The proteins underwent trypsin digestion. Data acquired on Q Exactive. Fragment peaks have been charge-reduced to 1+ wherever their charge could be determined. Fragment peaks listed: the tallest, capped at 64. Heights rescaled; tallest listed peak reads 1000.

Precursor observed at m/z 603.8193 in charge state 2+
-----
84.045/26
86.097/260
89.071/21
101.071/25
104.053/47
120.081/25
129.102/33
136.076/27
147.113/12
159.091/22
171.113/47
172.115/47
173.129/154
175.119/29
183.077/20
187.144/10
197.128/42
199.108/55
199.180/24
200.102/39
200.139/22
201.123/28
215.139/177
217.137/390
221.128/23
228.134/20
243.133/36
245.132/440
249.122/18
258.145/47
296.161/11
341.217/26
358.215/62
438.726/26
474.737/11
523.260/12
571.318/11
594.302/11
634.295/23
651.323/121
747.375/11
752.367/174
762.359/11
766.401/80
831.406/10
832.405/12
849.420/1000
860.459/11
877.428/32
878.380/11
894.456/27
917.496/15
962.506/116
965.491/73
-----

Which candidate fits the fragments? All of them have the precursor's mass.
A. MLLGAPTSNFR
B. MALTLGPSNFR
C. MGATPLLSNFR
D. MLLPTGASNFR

D; MLLPTGASNFR. Matches (b and y ions) = 6 for A, 2 for B, 2 for C and 9 for D.

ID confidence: 0.99
Identified fragments:
y8: 849.420
b2: 245.132
a2: 217.137
Imm-L/I: 86.097
y7: 752.367
y6: 651.323
y9: 962.506
b3: 358.215
int(PT): 199.108
Imm-M: 104.053
int(PT-CO): 171.113
y1: 175.119
Imm-F: 120.081
y6-NH3: 634.295
y4: 523.260
y5: 594.302
y8-H2O: 831.406